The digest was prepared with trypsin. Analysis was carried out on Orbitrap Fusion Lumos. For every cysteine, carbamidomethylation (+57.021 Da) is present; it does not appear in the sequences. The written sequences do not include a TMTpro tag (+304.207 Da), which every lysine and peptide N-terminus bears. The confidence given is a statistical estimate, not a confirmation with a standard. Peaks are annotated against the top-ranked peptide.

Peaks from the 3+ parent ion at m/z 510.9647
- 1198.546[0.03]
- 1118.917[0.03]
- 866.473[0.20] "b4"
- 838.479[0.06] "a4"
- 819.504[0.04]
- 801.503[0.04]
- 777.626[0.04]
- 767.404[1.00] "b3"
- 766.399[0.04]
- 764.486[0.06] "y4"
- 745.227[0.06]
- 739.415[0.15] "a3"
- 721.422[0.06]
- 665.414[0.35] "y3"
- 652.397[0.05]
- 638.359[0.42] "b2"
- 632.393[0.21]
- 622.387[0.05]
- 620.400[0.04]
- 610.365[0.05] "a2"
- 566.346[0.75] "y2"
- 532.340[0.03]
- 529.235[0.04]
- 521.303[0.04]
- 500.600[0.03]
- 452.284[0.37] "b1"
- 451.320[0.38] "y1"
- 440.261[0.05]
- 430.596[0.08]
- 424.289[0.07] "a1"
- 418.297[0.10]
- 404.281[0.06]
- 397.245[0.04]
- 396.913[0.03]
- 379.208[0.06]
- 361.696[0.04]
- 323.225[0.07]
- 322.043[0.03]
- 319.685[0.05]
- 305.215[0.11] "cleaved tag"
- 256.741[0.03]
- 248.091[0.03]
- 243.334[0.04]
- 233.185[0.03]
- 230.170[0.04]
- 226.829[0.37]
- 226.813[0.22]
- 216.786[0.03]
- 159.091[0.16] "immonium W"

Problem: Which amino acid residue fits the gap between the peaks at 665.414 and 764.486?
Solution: The two peaks differ by 99.072; this matches valine (V), residue mass 99.068.

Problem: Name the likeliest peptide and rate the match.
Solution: FWEVVDK
Match probability: 99%